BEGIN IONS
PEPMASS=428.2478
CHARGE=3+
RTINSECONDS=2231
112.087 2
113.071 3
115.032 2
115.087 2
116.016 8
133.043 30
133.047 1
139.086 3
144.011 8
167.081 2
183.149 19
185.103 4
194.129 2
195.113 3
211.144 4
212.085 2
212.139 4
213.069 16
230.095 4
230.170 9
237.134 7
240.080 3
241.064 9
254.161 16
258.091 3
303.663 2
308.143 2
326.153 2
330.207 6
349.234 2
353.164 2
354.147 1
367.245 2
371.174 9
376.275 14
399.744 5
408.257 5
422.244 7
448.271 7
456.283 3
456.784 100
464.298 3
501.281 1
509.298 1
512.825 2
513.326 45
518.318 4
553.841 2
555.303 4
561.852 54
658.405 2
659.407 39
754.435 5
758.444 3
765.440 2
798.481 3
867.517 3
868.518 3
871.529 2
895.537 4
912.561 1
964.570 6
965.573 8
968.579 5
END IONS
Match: C[+57.0215]PLPRPWK[+229.1629]
Confidence: 0.99
Other candidates: none found
Mass error: -0.2 ppm
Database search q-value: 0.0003
Precursor neutral mass: 1281.722 Da
Ion assignments: y1 +K[+229.1629] at 376.275 | y3 +PW at 659.407 | y3 2+ at 330.207 | y4 2+ +R at 408.257 | y5 +P at 912.561 | y5 2+ at 456.784 | y6 2+ +L at 513.326 | y7 2+ +P at 561.852 | b2 +C[+57.0215]P at 258.091 | b3 +L at 371.174 | y4-NH3 at 798.481 | y4-NH3 2+ at 399.744 | y5-NH3 at 895.537 | y5-NH3 2+ at 448.271 | b2-H2O at 240.080 | b3-H2O at 353.164 | b5-H2O 2+ at 303.663 | a1 at 133.043 | a2 at 230.095 | p-H2O 3+ at 422.244 | PL-CO internal at 183.149 | PL internal at 211.144 | PR internal at 254.161 | LPR internal at 367.245 | PLPR internal at 464.298 | immonium R-NH3 at 112.087 | tag ion at 230.170

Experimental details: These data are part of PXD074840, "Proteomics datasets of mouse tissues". Derived from Mus musculus. Tissue-resolved proteome and N-glycoproteome atlas of adult male and female C57BL/6N mice across many tissues. Each tissue was analysed as a TMT 11-plex set of five males and five females plus a pooled reference. Recorded for this sample: strain: C57BL/6N; sex: male and female mixed in TMT set. The protease used was trypsin. Which instrument and fragmentation? Orbitrap Exploris 240 and HCD.